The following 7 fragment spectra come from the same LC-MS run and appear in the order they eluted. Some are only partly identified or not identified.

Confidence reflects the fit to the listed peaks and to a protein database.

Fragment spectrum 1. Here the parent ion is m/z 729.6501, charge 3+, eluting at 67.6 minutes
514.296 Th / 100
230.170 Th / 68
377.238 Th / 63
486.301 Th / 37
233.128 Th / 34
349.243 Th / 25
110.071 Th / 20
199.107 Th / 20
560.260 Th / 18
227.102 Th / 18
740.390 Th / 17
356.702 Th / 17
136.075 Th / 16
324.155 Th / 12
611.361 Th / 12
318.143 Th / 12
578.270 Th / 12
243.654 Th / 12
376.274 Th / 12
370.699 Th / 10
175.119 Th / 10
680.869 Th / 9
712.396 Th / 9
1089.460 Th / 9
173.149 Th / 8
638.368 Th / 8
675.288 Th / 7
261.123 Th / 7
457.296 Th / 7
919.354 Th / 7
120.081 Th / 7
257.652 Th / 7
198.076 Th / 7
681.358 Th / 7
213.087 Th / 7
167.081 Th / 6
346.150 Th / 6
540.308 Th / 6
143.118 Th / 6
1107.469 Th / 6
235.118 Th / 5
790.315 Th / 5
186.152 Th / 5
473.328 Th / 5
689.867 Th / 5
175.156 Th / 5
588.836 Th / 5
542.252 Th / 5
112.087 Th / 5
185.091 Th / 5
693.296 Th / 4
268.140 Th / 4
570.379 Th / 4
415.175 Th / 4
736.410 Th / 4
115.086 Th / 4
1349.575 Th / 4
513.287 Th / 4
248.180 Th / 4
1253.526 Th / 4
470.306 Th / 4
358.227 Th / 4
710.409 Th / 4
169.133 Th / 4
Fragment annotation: b1 +(tmt)-F = 377.238; b2 +H = 514.296; b2^2 = 257.652; b4 +PE = 740.390; b4^2 = 370.699; y5-H3PO4 = 560.260; y6-H3PO4 = 675.288; y7-H3PO4 = 790.315; y8-H3PO4 = 919.354; y10-H3PO4 = 1089.460; y12-H3PO4 = 1349.575; a1 = 349.243; a2 = 486.301; a4 = 712.396; internal PE-CO = 199.107; internal PE = 227.102; internal PY-CO = 233.128; internal HP = 235.118; internal PY = 261.123; internal PYG = 318.143; internal PEP = 324.155; Imm-H = 110.071; Imm-R-NH3 = 112.087; Imm-F = 120.081; Imm-Y = 136.075; whole tag = 230.170
Candidate peptides: {"(tmt)-FHPEPYGLEDDQRS(ph)MG": 0.75, "(tmt)-FHPEPY(ph)GLEDDQRSMG": 0.15}
Protein's organism: Homo sapiens

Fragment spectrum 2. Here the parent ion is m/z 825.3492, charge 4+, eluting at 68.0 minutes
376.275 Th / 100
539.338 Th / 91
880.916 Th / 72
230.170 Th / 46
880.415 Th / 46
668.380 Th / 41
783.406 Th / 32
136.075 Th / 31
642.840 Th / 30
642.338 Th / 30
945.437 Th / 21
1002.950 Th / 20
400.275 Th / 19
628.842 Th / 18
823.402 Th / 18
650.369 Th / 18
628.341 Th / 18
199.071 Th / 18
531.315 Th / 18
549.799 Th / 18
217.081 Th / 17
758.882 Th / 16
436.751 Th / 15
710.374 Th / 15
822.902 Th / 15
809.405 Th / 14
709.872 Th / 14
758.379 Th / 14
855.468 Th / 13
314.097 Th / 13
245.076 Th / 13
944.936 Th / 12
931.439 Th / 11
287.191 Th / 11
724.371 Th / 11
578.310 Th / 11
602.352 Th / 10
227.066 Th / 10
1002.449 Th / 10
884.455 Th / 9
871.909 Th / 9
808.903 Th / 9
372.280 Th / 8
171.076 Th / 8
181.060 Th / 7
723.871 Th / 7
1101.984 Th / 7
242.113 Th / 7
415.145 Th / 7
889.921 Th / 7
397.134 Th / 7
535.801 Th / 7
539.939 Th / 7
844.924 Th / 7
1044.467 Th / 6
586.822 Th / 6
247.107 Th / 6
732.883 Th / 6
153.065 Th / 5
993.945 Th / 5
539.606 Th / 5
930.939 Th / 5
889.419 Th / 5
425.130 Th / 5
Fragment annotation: y1 +K(tmt) = 376.275; y2 +Y = 539.338; y3 +E = 668.380; y4 +D = 783.406; y5 +T = 884.455; b1 +(tmt)-G = 287.191; b2 +L = 400.275; b3 +M = 531.315; b4 +A = 602.352; b7^2 +GGR = 436.751; y3-H2O = 650.369; b7-NH3 = 855.468; a2 = 372.280; Imm-Y = 136.075; whole tag = 230.170
Candidate peptides: {"(tmt)-GLMAGGRP(ox)EGQY(ph)S(ph)EDEDTDTDEYK(tmt) at M+1": 0.90}
Modifications: a TMT 6/10/11-plex tag on the N-terminus, oxidation on P8, phosphorylation on Y12, phosphorylation on S13 and a TMT 6/10/11-plex tag on K24 | Protein's organism: Homo sapiens

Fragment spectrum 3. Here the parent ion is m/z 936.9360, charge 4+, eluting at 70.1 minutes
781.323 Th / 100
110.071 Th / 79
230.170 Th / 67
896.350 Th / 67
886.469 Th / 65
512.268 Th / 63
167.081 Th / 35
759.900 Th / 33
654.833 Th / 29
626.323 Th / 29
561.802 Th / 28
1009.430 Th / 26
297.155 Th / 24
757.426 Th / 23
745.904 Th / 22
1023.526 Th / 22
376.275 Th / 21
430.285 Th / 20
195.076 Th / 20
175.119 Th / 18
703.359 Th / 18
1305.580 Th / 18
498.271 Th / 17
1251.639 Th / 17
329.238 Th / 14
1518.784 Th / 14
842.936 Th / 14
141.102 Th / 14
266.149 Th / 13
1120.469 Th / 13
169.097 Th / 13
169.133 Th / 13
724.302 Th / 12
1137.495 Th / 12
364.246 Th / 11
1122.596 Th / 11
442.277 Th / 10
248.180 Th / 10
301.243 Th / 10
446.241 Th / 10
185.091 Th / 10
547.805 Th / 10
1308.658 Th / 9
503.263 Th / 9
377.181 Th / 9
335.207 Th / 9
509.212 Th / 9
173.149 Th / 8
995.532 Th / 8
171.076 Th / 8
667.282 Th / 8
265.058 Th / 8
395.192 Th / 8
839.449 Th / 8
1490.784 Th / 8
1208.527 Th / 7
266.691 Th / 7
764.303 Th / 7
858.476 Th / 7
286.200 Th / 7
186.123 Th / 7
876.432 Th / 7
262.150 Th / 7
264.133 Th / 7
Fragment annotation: y1 +R = 175.119; y2 +S = 262.150; y4 +C(cam)S = 509.212; y6 +SA = 667.282; y7 +G = 724.302; y8 +G = 781.323; y9 +N(deam) = 896.350; y10 +L = 1009.430; y11 +Q = 1137.495; y12 +A = 1208.527; y13 +P = 1305.580; b1 +(tmt)-V = 329.238; b2 +T = 430.285; b5 +PTE = 757.426; b6 +E = 886.469; b7 +H = 1023.526; b7^2 = 512.268; b8 +V = 1122.596; b8^2 = 561.802; b9 +E = 1251.639; b9^2 = 626.323; b10 +G = 1308.658; b10^2 = 654.833; b11^2 +P = 703.359; b12 +L = 1518.784; b12^2 = 759.900; y8-NH3 = 764.303; y11-NH3 = 1120.469; b7-H2O^2 = 503.263; b14-H2O^2 = 842.936; a1 = 301.243; a6 = 858.476; a7 = 995.532; internal PA-CO = 141.102; internal PS-H2O = 167.081; internal PA = 169.097; internal PS = 185.091; internal PAQ = 297.155; Imm-H = 110.071; whole tag = 230.170
Candidate peptides: {"(tmt)-VTPTEEHVEGPLPSPVT(ph)NGTSPAQLN(deam)GGSAC(cam)SSR at M+1": 0.90}
Modifications: a TMT 6/10/11-plex tag on the N-terminus, phosphorylation on T17, deamidation on N26 and carbamidomethylation on C31 | Protein's organism: Homo sapiens

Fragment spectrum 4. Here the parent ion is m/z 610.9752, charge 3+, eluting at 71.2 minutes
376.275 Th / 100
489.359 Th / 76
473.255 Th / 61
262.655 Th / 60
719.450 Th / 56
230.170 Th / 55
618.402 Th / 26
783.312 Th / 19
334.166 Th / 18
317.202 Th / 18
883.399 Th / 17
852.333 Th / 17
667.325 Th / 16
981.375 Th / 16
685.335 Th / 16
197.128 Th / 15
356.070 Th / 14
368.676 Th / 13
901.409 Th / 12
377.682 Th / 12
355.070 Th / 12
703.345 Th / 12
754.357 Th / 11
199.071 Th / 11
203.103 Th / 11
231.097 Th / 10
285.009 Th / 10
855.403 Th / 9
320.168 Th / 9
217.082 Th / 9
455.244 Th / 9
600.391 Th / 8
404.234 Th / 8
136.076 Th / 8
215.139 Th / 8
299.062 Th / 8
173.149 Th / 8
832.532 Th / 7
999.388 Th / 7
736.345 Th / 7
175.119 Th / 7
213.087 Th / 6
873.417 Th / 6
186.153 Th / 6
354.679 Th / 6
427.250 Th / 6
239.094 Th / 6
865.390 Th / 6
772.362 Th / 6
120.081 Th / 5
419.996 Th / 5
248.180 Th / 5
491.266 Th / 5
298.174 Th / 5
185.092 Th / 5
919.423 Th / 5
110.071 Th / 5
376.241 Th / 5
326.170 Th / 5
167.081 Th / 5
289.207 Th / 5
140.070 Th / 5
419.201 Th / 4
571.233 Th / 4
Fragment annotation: y1 +K(tmt) = 376.275; y2 +L = 489.359; y3 +E = 618.402; y4 +T = 719.450; y5 +I = 832.532; b1 +(tmt)-S = 317.202; b2 +S = 404.234; b3 +S(ph) = 571.233; b5 +PD = 783.312; b7 +SE = 999.388; y3-H2O = 600.391; b3-H3PO4 = 473.255; b5-H3PO4 = 685.335; b6-H3PO4 = 772.362; b6-H2O = 852.333; b7-H3PO4 = 901.409; b7-H2O = 981.375; a1 = 289.207; a2 = 376.241; internal PD-CO = 185.092; internal IT-H2O = 197.128; internal SE-H2O = 199.071; internal TE-CO = 203.103; internal PD = 213.087; internal IT = 215.139; internal SE = 217.082; internal TE = 231.097; whole tag = 230.170
Candidate peptides: {"(tmt)-SSS(ph)PDSEITELK(tmt)": 0.95}
Modifications: a TMT 6/10/11-plex tag on the N-terminus, phosphorylation on S3 and a TMT 6/10/11-plex tag on K12 | Mass error: -1.5 ppm | Protein's organism: Homo sapiens | Cleavage: one end was not made by the enzyme

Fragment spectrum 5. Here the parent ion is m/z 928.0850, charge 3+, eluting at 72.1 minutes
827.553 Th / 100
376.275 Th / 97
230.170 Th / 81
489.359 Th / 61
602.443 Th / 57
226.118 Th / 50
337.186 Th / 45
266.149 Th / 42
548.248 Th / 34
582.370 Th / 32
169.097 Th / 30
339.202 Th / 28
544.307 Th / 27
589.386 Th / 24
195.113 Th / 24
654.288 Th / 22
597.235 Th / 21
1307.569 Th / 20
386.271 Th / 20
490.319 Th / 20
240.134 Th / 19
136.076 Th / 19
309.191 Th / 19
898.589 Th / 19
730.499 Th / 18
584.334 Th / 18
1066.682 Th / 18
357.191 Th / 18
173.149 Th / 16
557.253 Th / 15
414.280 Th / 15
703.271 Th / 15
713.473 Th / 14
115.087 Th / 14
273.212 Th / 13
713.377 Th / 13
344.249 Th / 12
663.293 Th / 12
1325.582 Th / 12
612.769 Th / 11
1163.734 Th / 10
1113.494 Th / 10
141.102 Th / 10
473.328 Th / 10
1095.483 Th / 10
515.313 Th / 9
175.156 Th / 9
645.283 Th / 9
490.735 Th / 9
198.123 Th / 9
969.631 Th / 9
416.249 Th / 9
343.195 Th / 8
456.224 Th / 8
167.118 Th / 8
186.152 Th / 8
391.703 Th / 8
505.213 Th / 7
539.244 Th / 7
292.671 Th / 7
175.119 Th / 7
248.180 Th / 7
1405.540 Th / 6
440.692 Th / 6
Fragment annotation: y1 +K(tmt) = 376.275; y2 +I = 489.359; y3 +L = 602.443; y4 +Q = 730.499; y5 +P = 827.553; y5^2 = 414.280; y6 +A = 898.589; y7 +A = 969.631; y8 +P = 1066.682; y9 +P = 1163.734; y9^2 = 582.370; b1 +(tmt)-R = 386.271; b2 +E = 515.313; y4-NH3 = 713.473; b3-H3PO4 = 584.334; b3-H3PO4^2 = 292.671; b4-H3PO4 = 713.377; b4-H3PO4^2 = 357.191; b5-H3PO4^2 = 440.692; b6-H3PO4^2 = 505.213; internal PA-CO = 141.102; internal PP-CO = 167.118; internal PA = 169.097; internal PP = 195.113; internal PQ-CO = 198.123; internal PQ = 226.118; internal PAA = 240.134; internal PPA = 266.149; internal PPAA = 337.186; internal PQL = 339.202; whole tag = 230.170
Candidate peptides: {"(tmt)-RES(ph)ES(ph)ESDET(ph)PPAAPQLIK(tmt)": 0.55, "(tmt)-RES(ph)ES(ph)ES(ph)DETPPAAPQLIK(tmt)": 0.45}
Protein's organism: Homo sapiens

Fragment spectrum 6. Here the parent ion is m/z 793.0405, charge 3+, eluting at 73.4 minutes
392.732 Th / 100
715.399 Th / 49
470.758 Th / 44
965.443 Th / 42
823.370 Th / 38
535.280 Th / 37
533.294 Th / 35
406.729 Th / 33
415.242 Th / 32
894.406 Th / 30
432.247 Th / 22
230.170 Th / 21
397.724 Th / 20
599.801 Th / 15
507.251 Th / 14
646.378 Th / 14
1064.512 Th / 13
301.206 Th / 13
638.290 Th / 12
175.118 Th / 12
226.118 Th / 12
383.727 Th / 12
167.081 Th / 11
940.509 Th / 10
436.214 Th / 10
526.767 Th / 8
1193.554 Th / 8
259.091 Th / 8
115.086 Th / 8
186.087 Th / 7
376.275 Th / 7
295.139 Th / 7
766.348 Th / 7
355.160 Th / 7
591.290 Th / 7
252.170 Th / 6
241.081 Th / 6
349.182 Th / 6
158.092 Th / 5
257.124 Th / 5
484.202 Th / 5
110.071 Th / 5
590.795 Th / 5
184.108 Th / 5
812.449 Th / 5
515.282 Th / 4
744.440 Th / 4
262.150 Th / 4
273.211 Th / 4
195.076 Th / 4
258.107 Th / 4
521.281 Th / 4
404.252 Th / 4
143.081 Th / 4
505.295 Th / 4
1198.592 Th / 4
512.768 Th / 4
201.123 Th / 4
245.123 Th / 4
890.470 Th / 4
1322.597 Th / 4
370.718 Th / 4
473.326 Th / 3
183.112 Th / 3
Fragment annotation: y1 +R = 175.118; y2 +S = 262.150; y3 +S = 349.182; y4 +S = 436.214; y5 +A = 507.251; y6 +M = 638.290; y7 +Q = 766.348; y8 +G = 823.370; y9 +A = 894.406; y10 +A = 965.443; y11 +V = 1064.512; y12 +E = 1193.554; y13 +E = 1322.597; b1 +(tmt)-A = 301.206; b2 +M = 432.247; y1-NH3 = 158.092; y2-NH3 = 245.123; b3-H3PO4 = 515.282; b5-H3PO4 = 715.399; a1 = 273.211; a2 = 404.252; internal AGQ = 257.124; whole tag = 230.170
Candidate peptides: {"(tmt)-AMT(ph)LSP(ox)QEEVAAGQMASSSR at M+1": 0.95}
Modifications: a TMT 6/10/11-plex tag on the N-terminus, phosphorylation on T3 and oxidation on P6 | Protein's organism: Homo sapiens

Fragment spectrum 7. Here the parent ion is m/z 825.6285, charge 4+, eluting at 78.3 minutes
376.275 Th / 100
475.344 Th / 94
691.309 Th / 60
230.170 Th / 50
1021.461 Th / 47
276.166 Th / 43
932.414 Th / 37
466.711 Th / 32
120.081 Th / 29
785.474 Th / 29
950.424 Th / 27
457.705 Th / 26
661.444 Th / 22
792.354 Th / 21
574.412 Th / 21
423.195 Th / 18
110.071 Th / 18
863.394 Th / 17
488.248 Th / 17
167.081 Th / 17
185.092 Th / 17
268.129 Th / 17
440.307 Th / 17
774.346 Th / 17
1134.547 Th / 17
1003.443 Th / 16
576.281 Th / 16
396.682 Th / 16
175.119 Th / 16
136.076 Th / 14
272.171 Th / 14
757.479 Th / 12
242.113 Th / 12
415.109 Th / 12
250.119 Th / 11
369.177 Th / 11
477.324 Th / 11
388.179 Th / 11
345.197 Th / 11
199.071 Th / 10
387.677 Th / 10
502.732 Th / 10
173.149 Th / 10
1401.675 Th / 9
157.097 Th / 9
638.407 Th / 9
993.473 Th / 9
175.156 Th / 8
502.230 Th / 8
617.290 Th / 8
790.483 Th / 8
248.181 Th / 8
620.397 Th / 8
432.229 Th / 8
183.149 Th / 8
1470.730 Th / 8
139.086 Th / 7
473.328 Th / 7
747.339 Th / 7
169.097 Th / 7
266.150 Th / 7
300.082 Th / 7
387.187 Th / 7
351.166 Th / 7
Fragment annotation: y1 +K(tmt) = 376.275; y2 +V = 475.344; y3 +V = 574.412; y4 +S = 661.444; y5 +E = 790.483; b1 +(tmt)-D = 345.197; b2 +S = 432.229; b4 +GS = 576.281; b5 +D = 691.309; b6 +T = 792.354; b7 +A = 863.394; b8 +S = 950.424; b9 +A = 1021.461; b10 +I = 1134.547; b6-H2O = 774.346; b8-H2O = 932.414; b9-H2O = 1003.443; a9 = 993.473; internal PS-CO = 157.097; internal PS-H2O = 167.081; internal PS = 185.092; whole tag = 230.170
Candidate peptides: {"(tmt)-DSGSDTASAIIPS(ph)TT(ph)PSVDSDDESVVK(tmt) at M+1": 0.25, "(tmt)-DSGSDTASAIIPSTT(ph)PS(ph)VDSDDESVVK(tmt) at M+1": 0.20, "(tmt)-DSGSDTASAIIPST(ph)T(ph)PSVDSDDESVVK(tmt) at M+1": 0.15, "(tmt)-DSGSDTASAIIPSTT(ph)PSVDS(ph)DDESVVK(tmt) at M+1": 0.10}

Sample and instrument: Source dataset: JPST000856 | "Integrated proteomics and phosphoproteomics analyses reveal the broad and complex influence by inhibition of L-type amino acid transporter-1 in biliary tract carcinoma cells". The sample under study is from Homo sapiens. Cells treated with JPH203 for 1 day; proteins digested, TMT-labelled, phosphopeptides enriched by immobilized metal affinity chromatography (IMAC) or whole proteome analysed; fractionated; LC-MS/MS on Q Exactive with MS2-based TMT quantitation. Recorded for this sample: strain: HuCCT1; material: biliary tract cancer cells; extract: IMAC phosphopeptide enrichment. Protein digestion was performed with trypsin. Acquisition instrument: Q Exactive.